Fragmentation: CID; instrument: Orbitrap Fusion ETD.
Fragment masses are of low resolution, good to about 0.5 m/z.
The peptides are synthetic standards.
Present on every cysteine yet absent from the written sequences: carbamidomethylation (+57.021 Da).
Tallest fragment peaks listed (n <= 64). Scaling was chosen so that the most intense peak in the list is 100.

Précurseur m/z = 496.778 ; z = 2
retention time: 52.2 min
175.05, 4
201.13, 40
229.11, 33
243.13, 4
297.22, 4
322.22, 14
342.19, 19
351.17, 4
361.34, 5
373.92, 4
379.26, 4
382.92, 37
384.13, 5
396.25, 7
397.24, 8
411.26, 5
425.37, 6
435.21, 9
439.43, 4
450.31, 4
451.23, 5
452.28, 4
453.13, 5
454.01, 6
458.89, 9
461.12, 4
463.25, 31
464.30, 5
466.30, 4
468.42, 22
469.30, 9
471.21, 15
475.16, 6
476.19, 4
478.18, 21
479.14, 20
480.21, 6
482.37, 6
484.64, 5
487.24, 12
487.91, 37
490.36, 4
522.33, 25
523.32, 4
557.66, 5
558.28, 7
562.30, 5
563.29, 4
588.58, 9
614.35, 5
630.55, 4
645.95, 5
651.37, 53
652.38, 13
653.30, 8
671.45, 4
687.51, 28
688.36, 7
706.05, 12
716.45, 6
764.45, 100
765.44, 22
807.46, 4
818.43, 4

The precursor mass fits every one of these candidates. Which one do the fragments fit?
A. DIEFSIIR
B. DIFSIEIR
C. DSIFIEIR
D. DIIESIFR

D; DIIESIFR. Matched b and y ions per candidate: 7 for A, 7 for B, 4 for C and 14 for D.

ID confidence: 99%
Peak labels: 175.05 [y1+], 201.13 [a2+], 229.11 [b2+], 322.22 [y2+], 342.19 [b3+], 382.92 [y6++], 435.21 [y3+], 471.21 [b4+], 487.91 [prec-H2O++], 522.33 [y4+], 523.32 [y4+ iso1], 558.28 [b5+], 651.37 [y5+], 652.38 [y5+ iso1], 671.45 [b6+], 764.45 [y6+], 765.44 [y6+ iso1], 818.43 [b7+]